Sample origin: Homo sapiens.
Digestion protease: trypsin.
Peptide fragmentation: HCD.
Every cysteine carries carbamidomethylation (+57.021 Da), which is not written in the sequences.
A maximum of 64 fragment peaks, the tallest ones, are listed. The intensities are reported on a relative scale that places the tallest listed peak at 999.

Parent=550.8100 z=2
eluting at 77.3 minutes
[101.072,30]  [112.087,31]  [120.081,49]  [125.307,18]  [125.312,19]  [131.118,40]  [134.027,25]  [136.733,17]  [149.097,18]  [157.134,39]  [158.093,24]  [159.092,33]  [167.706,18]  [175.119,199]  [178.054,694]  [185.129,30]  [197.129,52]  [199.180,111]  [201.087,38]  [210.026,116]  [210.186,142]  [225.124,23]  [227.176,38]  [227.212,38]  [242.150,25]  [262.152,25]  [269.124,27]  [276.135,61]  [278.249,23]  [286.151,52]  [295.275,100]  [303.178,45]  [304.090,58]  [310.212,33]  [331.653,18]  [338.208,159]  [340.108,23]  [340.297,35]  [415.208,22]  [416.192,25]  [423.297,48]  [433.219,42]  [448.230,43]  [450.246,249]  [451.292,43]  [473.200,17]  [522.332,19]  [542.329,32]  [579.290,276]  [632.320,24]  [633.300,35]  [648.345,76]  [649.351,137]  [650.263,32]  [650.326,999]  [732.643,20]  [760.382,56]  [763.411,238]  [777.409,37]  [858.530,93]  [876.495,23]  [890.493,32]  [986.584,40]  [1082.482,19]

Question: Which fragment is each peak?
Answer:
175.119: y1
303.178: y2
450.246: y3
579.290: y4
650.326: y5
763.411: y6
876.495: y7
225.124: b2
338.208: b3
451.292: b4
522.332: b5
158.093: y1-NH3
286.151: y2-NH3
433.219: y3-NH3
632.320: y5-H2O
633.300: y5-NH3
197.129: a2
310.212: a3
423.297: a4
157.134: int IA-CO
185.129: int IA
199.180: int IL-CO
201.087: int AE
227.176: int IL
276.135: int FQ
101.072: Imm-Q
112.087: Imm-R-NH3
120.081: Imm-F

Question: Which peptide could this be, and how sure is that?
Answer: [Gln->pyro-Glu]-QILIAEFQR (0.99)